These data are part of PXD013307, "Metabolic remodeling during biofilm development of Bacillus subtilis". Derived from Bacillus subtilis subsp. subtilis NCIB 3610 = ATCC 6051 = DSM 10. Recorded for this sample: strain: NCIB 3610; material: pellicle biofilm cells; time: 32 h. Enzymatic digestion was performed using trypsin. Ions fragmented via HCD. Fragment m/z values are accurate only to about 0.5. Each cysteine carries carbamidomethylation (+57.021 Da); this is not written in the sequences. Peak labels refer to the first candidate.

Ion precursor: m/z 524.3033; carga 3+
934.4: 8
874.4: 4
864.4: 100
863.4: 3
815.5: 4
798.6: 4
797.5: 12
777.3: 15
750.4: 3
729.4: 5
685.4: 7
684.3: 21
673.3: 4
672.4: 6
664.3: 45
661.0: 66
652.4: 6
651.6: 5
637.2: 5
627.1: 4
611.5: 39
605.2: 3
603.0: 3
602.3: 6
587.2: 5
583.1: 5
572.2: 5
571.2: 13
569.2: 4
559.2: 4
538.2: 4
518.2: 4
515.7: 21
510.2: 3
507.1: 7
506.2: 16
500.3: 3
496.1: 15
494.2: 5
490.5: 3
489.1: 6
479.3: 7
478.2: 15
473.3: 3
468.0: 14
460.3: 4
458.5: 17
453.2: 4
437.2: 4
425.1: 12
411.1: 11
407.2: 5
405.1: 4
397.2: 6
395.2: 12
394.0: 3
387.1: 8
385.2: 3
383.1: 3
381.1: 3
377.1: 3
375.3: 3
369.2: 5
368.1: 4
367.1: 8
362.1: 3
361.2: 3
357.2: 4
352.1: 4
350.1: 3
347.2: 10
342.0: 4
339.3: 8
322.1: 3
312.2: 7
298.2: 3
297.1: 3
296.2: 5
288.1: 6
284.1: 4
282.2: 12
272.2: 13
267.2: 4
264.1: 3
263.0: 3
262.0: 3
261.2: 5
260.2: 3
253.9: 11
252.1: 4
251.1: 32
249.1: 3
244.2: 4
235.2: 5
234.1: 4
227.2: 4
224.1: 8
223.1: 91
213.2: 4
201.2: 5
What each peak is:
m/z 223.1: a2
m/z 661.0: y12(2+)
m/z 611.5: y11(2+)
m/z 251.1: b2
m/z 684.3: y6
m/z 468.0: y8(2+)
m/z 571.2: y5
m/z 797.5: y7
m/z 685.4: y6 13C
m/z 288.1: y2
m/z 637.2: b6
m/z 572.2: y5 13C
m/z 407.2: b4
m/z 798.6: y7 13C
m/z 350.1: b3
First choice: SYVGTEHILLGLIR, secure
Formula: C72H119N19O20 | Calculated monoisotopic mass: 1569.8879 Da | Error: +0.1 ppm | Cleavages seen: 8 of 13 | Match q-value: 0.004 | Taxon: Bacillus subtilis